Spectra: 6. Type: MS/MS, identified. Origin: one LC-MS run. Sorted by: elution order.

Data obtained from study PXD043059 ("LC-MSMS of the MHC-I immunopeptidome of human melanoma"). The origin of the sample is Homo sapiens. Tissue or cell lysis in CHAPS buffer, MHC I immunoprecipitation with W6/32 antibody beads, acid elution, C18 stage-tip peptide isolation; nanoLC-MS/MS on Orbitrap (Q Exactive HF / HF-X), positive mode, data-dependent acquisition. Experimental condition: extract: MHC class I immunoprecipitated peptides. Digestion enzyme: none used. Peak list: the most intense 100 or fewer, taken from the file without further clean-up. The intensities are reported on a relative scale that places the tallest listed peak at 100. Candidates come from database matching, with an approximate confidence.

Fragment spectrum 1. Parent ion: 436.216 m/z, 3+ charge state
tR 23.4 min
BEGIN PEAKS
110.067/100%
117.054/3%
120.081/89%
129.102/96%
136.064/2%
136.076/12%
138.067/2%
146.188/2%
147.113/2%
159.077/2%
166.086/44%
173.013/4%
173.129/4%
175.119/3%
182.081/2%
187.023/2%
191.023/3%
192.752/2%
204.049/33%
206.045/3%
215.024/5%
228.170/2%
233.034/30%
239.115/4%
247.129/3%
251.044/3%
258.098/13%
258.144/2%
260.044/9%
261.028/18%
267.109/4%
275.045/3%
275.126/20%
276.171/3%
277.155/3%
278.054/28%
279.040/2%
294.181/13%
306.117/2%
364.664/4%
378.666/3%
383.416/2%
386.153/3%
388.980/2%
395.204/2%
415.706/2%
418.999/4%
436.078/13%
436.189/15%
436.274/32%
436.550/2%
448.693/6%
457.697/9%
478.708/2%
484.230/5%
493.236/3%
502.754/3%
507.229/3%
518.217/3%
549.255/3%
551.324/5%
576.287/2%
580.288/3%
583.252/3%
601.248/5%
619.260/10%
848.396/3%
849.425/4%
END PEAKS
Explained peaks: 166.086 is y1 +F; 294.181 is y2 +K; 551.324 is y5 +TGV; 275.126 is b2 +HH; 138.067 is b2^2; 518.217 is b4 +EN; 619.260 is b5 +T; 378.666 is b6^2 +H; 457.697 is b8^2 +TG; 507.229 is b9^2 +V; 276.171 is y2-H2O; 277.155 is y2-NH3; 576.287 is y10-H2O^2; 386.153 is b3-H2O; 601.248 is b5-H2O; 448.693 is b8-H2O^2; 247.129 is a2; 258.144 is int TGV; 395.204 is int HTGV; 120.081 is immonium F
Match: HHENTHTGVKF - almost certain, 99%
Stretches of unproven order: E3-N4, T7-G8

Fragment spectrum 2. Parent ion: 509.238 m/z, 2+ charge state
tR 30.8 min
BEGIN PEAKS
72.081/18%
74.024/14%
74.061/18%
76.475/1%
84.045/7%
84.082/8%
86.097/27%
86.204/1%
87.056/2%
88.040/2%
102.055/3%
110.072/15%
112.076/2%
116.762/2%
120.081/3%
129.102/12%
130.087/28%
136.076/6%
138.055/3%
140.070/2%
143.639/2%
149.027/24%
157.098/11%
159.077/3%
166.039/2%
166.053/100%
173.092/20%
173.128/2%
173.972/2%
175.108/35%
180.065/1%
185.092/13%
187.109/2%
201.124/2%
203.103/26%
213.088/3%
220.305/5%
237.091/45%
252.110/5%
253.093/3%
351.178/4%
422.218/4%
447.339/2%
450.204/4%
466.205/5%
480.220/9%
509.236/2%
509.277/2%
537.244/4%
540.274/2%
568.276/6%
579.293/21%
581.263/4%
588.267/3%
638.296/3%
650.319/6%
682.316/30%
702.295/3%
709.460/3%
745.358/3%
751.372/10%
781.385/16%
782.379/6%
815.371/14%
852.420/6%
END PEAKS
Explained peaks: 166.053 is y1 +M[+15.9949]; 237.091 is y2 +A; 450.204 is y4 +NV; 702.295 is y6 +DH; 815.371 is y7 +I; 203.103 is b2 +TT; 568.276 is b5 +IDH; 682.316 is b6 +N; 781.385 is b7 +V; 852.420 is b8 +A; 102.055 is y1-CH4SO; 173.092 is y2-CH4SO; 751.372 is y7-CH4SO; 185.092 is b2-H2O; 74.061 is a1; 175.108 is a2; 540.274 is a5; 509.236 is prec^2; 252.110 is int HN; 253.093 is int DH; 351.178 is int HNV; 422.218 is int HNVA; 466.205 is int DHNV; 480.220 is int IDHN; 72.081 is immonium V; 86.097 is immonium L/I; 87.056 is immonium N; 88.040 is immonium D; 110.072 is immonium H
Match: TTIDHNVAM[+15.9949] - almost certain, 99%
Stretches of unproven order: D4-H5

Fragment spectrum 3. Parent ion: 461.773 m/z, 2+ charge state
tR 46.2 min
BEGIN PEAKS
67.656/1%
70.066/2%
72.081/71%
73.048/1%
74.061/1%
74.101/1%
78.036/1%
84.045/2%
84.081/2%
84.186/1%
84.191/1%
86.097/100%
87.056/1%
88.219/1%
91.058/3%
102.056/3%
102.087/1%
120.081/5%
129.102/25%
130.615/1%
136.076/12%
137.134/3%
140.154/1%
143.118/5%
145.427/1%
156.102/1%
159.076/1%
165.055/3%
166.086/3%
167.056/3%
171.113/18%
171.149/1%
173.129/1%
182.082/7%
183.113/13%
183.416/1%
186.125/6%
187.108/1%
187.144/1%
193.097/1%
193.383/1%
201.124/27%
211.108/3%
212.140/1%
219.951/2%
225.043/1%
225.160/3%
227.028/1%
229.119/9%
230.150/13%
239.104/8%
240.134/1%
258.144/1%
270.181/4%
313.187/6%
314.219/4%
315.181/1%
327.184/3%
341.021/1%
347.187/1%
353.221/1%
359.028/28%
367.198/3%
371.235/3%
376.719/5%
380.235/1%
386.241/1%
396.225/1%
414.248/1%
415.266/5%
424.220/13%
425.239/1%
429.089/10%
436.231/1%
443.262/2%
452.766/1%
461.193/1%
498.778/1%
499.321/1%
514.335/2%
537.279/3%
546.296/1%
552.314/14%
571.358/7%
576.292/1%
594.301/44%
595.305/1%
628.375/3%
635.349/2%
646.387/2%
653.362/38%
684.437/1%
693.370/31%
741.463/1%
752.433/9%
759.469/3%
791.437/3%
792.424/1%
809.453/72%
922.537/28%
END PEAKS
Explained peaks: 182.082 is y1 +Y; 239.104 is y2 +G; 367.198 is y3 +K; 424.220 is y4 +G; 552.314 is y5 +K; 653.362 is y6 +T; 327.184 is y6^2; 752.433 is y7 +V; 376.719 is y7^2; 809.453 is y8 +G; 171.113 is b2 +IG; 270.181 is b3 +V; 499.321 is b5 +TK; 684.437 is b7 +GK; 741.463 is b8 +G; 635.349 is y6-H2O; 791.437 is y8-H2O; 792.424 is y8-NH3; 396.225 is y8-H2O^2; 353.221 is b4-H2O; 143.118 is a2; 452.766 is prec-H2O^2; 922.537 is prec; 173.129 is int VT-CO; 183.113 is int VT-H2O; 186.125 is int KG; 201.124 is int VT; 212.140 is int TK-H2O; 230.150 is int TK; 240.134 is int GVT-H2O; 258.144 is int GVT; 314.219 is int KGK; 386.241 is int GVTK; 415.266 is int TKGK; 72.081 is immonium V; 74.061 is immonium T; 84.081 is immonium K-NH3; 86.097 is immonium L/I; 136.076 is immonium Y
Match: IGVTKGKGY - almost certain, 99%
Stretches of unproven order: none

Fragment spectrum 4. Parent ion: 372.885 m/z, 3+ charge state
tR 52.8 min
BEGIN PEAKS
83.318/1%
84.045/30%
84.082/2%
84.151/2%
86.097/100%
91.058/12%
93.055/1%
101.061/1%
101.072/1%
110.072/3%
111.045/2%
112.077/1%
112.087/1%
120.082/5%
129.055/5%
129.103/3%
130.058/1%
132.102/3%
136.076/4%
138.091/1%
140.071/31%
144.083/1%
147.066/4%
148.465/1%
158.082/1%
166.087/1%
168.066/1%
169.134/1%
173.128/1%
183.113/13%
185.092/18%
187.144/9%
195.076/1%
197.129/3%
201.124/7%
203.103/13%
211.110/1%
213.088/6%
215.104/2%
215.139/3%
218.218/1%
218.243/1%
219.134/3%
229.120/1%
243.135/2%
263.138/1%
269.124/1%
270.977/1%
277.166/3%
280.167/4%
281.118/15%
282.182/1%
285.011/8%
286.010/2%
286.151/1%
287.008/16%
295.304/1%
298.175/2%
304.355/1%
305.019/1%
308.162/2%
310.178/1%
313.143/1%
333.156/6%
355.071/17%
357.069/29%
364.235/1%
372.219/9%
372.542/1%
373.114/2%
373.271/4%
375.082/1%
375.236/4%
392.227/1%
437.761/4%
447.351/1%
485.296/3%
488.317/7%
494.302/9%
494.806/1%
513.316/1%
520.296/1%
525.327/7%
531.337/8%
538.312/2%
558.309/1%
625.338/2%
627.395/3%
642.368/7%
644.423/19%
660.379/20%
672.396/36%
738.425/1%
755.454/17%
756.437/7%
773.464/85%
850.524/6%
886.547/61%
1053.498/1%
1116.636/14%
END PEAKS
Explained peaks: 132.102 is y1 +L; 219.134 is y2 +S; 375.236 is y3 +R; 488.317 is y4 +L; 644.423 is y5 +R; 773.464 is y6 +E; 886.547 is y7 +I; 494.302 is y8^2 +T; 201.124 is y2-H2O; 627.395 is y5-NH3; 755.454 is y6-H2O; 756.437 is y6-NH3; 485.296 is y8-H2O^2; 213.088 is b2-H2O; 203.103 is a2; 1116.636 is prec; 187.144 is int TI-CO; 197.129 is int TI-H2O; 215.139 is int TI; 243.135 is int IE; 286.151 is int ER; 84.045 is immonium E-H2O; 86.097 is immonium L/I; 112.087 is immonium R-NH3; 494.806 is y8^2 isotope
Match: ETIERLRSL - almost certain, 99%
Stretches of unproven order: none

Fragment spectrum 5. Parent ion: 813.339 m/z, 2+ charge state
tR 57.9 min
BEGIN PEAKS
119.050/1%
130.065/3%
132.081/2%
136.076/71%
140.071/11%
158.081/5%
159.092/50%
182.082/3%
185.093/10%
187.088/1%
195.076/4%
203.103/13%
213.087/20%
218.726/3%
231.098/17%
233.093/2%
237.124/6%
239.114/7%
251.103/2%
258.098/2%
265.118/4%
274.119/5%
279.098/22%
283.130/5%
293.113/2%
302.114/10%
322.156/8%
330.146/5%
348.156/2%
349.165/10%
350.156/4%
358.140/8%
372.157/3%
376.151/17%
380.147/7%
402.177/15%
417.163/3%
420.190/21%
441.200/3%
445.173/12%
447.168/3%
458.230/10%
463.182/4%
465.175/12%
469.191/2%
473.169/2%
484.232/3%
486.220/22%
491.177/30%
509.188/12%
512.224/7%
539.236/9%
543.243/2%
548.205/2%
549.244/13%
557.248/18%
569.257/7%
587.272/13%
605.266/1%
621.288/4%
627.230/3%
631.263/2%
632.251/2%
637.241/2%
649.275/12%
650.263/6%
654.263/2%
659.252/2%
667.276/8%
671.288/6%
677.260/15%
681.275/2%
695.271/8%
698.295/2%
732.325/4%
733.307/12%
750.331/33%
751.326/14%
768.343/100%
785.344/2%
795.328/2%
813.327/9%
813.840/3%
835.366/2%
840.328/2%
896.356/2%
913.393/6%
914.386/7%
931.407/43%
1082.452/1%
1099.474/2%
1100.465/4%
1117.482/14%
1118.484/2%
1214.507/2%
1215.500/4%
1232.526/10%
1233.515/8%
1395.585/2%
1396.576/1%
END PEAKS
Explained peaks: 182.082 is y1 +Y; 283.130 is y2 +T; 420.190 is y3 +H; 557.248 is y4 +H; 671.288 is y5 +N; 768.343 is y6 +P; 931.407 is y7 +Y; 1117.482 is y8 +W; 1232.526 is y9 +D; 1395.585 is y10 +Y; 698.295 is y10^2; 231.098 is b2 +ET; 509.188 is b4 +YD; 695.271 is b5 +W; 265.118 is y2-H2O; 402.177 is y3-H2O; 539.236 is y4-H2O; 654.263 is y5-NH3; 750.331 is y6-H2O; 913.393 is y7-H2O; 914.386 is y7-NH3; 1099.474 is y8-H2O; 1100.465 is y8-NH3; 1214.507 is y9-H2O; 1215.500 is y9-NH3; 213.087 is b2-H2O; 376.151 is b3-H2O; 491.177 is b4-H2O; 677.260 is b5-H2O; 840.328 is b6-H2O; 203.103 is a2; 667.276 is a5; 239.114 is int HT; 251.103 is int YD-CO; 274.119 is int DW-CO; 279.098 is int YD; 302.114 is int DW; 349.165 is int PNH; 380.147 is int TYD; 465.175 is int YDW; 486.220 is int PNHH; 512.224 is int YPNH; 587.272 is int PNHHT; 136.076 is immonium Y; 159.092 is immonium W; 1118.484 is y8 isotope; 1396.576 is y10 isotope
Match: ETYDWYPNHHTY - almost certain, 99%
Stretches of unproven order: E1-T2

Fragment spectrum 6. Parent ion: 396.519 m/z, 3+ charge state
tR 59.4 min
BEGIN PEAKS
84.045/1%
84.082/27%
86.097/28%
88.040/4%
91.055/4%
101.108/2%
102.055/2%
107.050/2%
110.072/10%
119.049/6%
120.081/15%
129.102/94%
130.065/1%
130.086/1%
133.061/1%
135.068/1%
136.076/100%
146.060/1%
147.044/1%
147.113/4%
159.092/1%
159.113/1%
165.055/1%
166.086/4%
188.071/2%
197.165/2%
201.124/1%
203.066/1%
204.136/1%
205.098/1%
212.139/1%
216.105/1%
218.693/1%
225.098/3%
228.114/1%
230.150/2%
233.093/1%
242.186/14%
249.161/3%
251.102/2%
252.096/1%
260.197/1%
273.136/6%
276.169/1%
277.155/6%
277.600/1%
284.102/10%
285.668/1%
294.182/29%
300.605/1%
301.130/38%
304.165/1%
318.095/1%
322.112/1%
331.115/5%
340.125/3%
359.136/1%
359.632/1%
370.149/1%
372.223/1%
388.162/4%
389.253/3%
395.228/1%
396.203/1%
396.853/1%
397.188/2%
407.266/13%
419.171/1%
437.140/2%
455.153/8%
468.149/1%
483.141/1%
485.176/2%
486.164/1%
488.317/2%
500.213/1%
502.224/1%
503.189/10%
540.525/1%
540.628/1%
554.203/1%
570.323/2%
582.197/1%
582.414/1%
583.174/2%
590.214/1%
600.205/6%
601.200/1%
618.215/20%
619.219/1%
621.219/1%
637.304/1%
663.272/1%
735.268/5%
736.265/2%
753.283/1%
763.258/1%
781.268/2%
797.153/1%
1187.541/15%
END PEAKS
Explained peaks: 166.086 is y1 +F; 294.182 is y2 +K; 407.266 is y3 +I; 204.136 is y3^2; 285.668 is y4^2 +Y; 301.130 is b2 +YH; 388.162 is b3 +S; 503.189 is b4 +D; 252.096 is b4^2; 618.215 is b5 +D; 276.169 is y2-H2O; 277.155 is y2-NH3; 389.253 is y3-H2O; 370.149 is b3-H2O; 485.176 is b4-H2O; 600.205 is b5-H2O; 300.605 is b5-H2O^2; 273.136 is a2; 1187.541 is prec; 203.066 is int SD; 225.098 is int HS; 242.186 is int IK; 318.095 is int SDD; 340.125 is int HSD; 455.153 is int HSDD; 84.082 is immonium K-NH3; 86.097 is immonium L/I; 88.040 is immonium D; 101.108 is immonium K; 110.072 is immonium H; 120.081 is immonium F; 136.076 is immonium Y; 619.219 is b5 isotope
Match: YHSDDYIKF - almost certain, 99%
Stretches of unproven order: Y1-H2